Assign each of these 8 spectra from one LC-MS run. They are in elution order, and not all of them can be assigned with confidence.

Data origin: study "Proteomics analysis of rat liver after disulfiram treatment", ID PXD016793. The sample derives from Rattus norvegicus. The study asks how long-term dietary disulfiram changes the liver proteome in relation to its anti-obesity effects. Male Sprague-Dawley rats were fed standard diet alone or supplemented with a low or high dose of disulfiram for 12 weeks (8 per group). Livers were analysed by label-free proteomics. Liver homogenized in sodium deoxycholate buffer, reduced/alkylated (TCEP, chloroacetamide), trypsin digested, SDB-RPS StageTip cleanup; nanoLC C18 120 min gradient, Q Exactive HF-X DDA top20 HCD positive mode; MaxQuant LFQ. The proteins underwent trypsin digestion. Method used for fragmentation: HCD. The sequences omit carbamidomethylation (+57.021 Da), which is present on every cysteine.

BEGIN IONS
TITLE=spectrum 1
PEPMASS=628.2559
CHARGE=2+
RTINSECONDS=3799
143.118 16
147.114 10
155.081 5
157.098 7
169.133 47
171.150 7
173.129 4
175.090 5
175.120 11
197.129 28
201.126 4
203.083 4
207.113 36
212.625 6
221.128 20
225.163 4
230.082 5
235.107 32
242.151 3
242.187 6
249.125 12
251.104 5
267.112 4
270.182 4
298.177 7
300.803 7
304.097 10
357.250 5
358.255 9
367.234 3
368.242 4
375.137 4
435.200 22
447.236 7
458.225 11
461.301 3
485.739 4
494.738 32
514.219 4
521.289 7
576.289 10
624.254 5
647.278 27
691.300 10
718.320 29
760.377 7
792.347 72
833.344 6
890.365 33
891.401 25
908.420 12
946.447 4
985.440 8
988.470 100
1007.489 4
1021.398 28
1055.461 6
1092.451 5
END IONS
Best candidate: YAMGDAPDYD[Dehydrated]R (confidence 85%)
Explained peaks: 175.120 = y1; 207.113 = a2; 235.107 = b2; 304.097 = internal-MGD; 375.137 = internal-AMGD; 435.200 = y3; 647.278 = y5; 718.320 = y6; 833.344 = y7; 890.365 = y8; 1021.398 = y9; 1092.451 = y10

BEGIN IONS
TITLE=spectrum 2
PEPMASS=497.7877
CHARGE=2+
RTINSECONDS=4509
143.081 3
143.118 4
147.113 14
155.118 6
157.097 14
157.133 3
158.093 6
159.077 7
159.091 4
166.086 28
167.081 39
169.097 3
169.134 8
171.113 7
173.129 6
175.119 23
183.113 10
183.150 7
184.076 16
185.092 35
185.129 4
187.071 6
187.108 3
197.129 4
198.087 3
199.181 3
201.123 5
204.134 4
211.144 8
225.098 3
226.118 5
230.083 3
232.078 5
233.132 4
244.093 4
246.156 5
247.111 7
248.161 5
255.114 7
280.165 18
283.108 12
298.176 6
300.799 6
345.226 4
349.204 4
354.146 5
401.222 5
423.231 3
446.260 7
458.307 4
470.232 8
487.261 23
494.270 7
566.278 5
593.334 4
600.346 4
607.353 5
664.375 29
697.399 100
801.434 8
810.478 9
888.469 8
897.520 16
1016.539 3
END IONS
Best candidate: PSLPLPQSR (confidence 99%)
Explained peaks: 157.097 = a2; 158.093 = y1-NH3; 167.081 = b2-H2O; 173.129 = internal-SL-CO; 175.119 = y1; 183.113 = internal-SL-H2O; 183.150 = internal-LP-CO; 185.092 = b2; 201.123 = internal-SL; 211.144 = internal-LP; 226.118 = internal-PQ; 280.165 = b3-H2O; 298.176 = b3; 349.204 = y6²⁺; 470.232 = y4-NH3; 487.261 = y4; 600.346 = y5; 697.399 = y6; 810.478 = y7; 897.520 = y8

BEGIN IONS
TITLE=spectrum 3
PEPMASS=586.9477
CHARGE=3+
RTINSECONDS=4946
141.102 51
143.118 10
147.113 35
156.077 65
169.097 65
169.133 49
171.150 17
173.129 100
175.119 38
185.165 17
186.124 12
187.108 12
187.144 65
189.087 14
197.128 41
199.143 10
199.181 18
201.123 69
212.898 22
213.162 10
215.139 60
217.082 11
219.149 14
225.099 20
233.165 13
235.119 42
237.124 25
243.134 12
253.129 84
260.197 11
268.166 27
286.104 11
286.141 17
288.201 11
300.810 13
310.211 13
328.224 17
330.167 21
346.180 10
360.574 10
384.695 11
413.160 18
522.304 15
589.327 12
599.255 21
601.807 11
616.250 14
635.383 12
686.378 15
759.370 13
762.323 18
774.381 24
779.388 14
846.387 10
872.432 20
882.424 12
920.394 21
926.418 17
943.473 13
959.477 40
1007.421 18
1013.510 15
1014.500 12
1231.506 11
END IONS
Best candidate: APVIFSHSSAYSVCPH (confidence 99%)
Explained peaks: 141.102 = a2; 156.077 = y1; 169.097 = b2; 235.119 = y2-H2O; 253.129 = y2; 268.166 = b3; 310.211 = internal-PVI; 413.160 = y3; 599.255 = y5; 616.250 = y11²⁺; 762.323 = y6; 920.394 = y8; 1007.421 = y9; 1231.506 = y11

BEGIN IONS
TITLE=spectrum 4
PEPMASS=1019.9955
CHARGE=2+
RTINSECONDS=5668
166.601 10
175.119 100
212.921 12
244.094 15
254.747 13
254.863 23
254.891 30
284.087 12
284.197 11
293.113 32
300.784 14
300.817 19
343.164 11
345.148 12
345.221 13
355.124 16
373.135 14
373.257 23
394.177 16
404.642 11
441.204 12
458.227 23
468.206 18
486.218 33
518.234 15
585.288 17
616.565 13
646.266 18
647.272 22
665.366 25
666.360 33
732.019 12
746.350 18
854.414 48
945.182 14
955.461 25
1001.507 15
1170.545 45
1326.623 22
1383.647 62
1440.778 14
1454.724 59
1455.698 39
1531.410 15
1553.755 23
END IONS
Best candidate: EGDALVAGGVSQTPSYLSCK (confidence 90%)
Explained peaks: 244.094 = internal-GDA; 284.087 = b3-H2O; 284.197 = internal-ALV; 355.124 = b4-H2O; 373.135 = b4; 394.177 = y3; 458.227 = a5; 468.206 = b5-H2O; 486.218 = b5; 585.288 = b6; 854.414 = y7; 955.461 = y8; 1170.545 = y10; 1326.623 = y12; 1383.647 = y13; 1553.755 = y15

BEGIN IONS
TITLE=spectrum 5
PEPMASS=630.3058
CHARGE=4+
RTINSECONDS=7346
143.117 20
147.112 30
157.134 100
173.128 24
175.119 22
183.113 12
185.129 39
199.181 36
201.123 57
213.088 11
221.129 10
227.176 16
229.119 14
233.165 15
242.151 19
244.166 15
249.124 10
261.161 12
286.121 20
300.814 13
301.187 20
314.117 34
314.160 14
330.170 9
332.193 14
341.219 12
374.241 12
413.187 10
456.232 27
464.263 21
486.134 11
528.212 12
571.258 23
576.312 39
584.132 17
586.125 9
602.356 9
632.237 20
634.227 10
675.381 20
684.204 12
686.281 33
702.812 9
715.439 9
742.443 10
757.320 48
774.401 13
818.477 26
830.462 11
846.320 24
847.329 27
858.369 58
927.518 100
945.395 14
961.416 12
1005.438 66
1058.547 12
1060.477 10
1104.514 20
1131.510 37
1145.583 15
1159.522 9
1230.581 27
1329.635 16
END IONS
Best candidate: ALGISPFHEYAEVVFTAN[Deamidated]DSGHR (confidence 90%)
Explained peaks: 157.134 = a2; 175.119 = y1; 185.129 = b2; 242.151 = b3; 456.232 = y4; 571.258 = y5; 686.281 = y6; 757.320 = y7; 858.369 = y8; 1005.438 = y9; 1104.514 = y10

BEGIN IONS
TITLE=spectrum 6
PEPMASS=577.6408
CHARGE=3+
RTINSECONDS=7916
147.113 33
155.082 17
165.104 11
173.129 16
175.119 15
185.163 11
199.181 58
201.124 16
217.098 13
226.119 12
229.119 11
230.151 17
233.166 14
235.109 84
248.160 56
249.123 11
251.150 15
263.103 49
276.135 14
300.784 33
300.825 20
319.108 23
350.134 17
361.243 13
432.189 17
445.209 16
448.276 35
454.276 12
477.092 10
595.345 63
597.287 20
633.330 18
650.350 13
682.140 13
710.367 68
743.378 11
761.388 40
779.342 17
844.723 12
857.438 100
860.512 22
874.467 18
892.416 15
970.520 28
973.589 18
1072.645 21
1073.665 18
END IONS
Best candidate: IKEN[Deamidated]FQIFDFSLTK (confidence 85%); or IKENFQ[Deamidated]IFDFSLTK (confidence 5%)
Explained peaks, assuming the first: 147.113 = y1; 173.129 = internal-SL-CO; 201.124 = internal-SL; 217.098 = internal-FS-H2O; 230.151 = y2-H2O; 235.109 = internal-FS; 248.160 = y2; 263.103 = internal-N[Deamidated]F; 276.135 = internal-FQ; 350.134 = internal-DFS; 361.243 = y3; 448.276 = y4; 595.345 = y5; 633.330 = b5; 710.367 = y6; 743.378 = b6-H2O; 761.388 = b6; 857.438 = y7; 874.467 = b7; 970.520 = y8

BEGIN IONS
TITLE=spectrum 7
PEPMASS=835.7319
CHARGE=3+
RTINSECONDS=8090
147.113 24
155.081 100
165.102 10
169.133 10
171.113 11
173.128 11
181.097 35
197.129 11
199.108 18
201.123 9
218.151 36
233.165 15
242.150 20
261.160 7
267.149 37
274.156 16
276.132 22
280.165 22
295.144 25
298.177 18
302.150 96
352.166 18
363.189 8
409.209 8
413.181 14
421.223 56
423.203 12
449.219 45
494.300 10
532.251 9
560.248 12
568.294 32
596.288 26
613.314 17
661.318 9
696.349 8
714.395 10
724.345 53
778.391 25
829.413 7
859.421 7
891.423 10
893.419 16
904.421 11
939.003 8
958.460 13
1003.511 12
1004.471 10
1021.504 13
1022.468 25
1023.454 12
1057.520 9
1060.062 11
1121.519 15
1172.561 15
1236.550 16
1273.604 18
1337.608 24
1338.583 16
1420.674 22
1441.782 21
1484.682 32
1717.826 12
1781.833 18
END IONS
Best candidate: PGFFFQPTVFTDVEDHM[Oxidation]YIAK (confidence 98%)
Explained peaks: 147.113 = y1; 155.081 = b2; 171.113 = internal-PT-CO; 181.097 = internal-PT-H2O; 199.108 = internal-PT; 201.123 = y2-NH3; 218.151 = y2; 267.149 = internal-FF-CO; 274.156 = a3; 276.132 = internal-FQ; 280.165 = internal-PTV-H2O; 295.144 = internal-FF; 298.177 = internal-PTV; 302.150 = b3; 352.166 = internal-GFF; 421.223 = a4; 423.203 = internal-FFQ; 449.219 = b4; 494.300 = y4; 568.294 = a5; 596.288 = b5; 661.318 = internal-PTVFTD; 696.349 = a6; 714.395 = y6-CH4SO; 724.345 = b6; 778.391 = y6; 859.421 = y15-CH4SO²⁺; 891.423 = y15²⁺; 893.419 = y7; 958.460 = y8-CH4SO; 1003.511 = b9-H2O; 1021.504 = b9; 1022.468 = y8; 1121.519 = y9; 1172.561 = y10-CH4SO; 1236.550 = y10; 1273.604 = y11-CH4SO; 1337.608 = y11; 1420.674 = y12-CH4SO; 1484.682 = y12; 1781.833 = y15

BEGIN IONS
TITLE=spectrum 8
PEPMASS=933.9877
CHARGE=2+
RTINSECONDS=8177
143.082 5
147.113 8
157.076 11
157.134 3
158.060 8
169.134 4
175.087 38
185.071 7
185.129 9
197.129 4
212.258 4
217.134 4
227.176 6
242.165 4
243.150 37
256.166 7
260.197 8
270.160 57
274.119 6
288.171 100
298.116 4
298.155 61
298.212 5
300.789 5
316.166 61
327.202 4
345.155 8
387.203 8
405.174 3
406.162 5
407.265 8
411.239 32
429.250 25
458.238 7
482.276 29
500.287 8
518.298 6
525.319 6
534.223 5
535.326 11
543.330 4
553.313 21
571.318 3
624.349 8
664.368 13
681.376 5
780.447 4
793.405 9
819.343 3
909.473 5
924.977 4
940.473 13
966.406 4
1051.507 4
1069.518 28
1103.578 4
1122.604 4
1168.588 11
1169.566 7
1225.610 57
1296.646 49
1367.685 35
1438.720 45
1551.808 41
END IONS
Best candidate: W[Oxidation]LLAAAGVEFEEQFLK (confidence 75%)
Explained peaks: 143.082 = internal-AA; 147.113 = y1; 157.134 = internal-LA-CO; 175.087 = a1; 185.129 = internal-LA; 227.176 = internal-LL; 256.166 = internal-LAA; 260.197 = y2; 288.171 = a2; 298.155 = b2-H2O; 298.212 = internal-LLA; 316.166 = b2; 327.202 = internal-LAAA; 405.174 = internal-EQF; 406.162 = internal-EFE; 407.265 = y3; 411.239 = b3-H2O; 429.250 = b3; 482.276 = b4-H2O; 500.287 = b4; 518.298 = y4-NH3; 534.223 = internal-FEEQ; 535.326 = y4; 543.330 = a5; 553.313 = b5-H2O; 571.318 = b5; 624.349 = b6-H2O; 664.368 = y5; 681.376 = b7-H2O; 780.447 = b8-H2O; 793.405 = y6; 924.977 = prec-H2O²⁺; 940.473 = y7; 1051.507 = y8-H2O; 1069.518 = y8; 1168.588 = y9; 1225.610 = y10; 1296.646 = y11; 1367.685 = y12; 1438.720 = y13; 1551.808 = y14